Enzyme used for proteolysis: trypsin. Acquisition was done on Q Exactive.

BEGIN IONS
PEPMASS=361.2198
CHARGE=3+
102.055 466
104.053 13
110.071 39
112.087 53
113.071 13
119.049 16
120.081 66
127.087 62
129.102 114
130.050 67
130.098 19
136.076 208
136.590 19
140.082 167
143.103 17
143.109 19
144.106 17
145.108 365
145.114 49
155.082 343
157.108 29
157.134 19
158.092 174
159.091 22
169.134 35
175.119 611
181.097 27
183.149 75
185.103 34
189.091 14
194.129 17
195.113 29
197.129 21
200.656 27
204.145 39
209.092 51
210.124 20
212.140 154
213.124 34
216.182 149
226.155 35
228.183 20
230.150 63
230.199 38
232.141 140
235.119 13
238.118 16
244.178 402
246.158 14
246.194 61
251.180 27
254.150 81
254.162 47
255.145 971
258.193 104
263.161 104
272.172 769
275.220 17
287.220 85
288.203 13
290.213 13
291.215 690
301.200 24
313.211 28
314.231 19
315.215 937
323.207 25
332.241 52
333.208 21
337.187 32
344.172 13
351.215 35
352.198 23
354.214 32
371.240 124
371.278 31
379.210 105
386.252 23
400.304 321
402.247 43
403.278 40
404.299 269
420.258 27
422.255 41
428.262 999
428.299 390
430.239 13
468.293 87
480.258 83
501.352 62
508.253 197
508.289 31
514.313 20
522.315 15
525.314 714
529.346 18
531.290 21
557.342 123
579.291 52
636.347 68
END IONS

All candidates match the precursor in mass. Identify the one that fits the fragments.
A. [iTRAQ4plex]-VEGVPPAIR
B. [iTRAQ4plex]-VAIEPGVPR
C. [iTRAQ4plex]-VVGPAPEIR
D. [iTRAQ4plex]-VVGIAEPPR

Choice B ([iTRAQ4plex]-VAIEPGVPR).

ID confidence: 99%
Ions assigned:
imm(E): 102.055
imm(R-NH3): 112.087
internal PG-CO: 127.087
y2^2: 136.590
tag ion: 145.108
internal PG: 155.082
y1-H2O: 157.108
y1-NH3: 158.092
internal VP-CO: 169.134
y1: 175.119
internal VP: 197.129
a1: 216.182
b1: 244.178
internal PGV: 254.150
y2-H2O: 254.162
y2-NH3: 255.145
y5^2: 263.161
y2: 272.172
a2: 287.220
b2: 315.215
y3-NH3: 354.214
y3: 371.240
a3: 400.304
y4: 428.262
b3: 428.299
y5-NH3: 508.289
y5: 525.314
a4: 529.346
b4: 557.342
y6-H2O: 636.347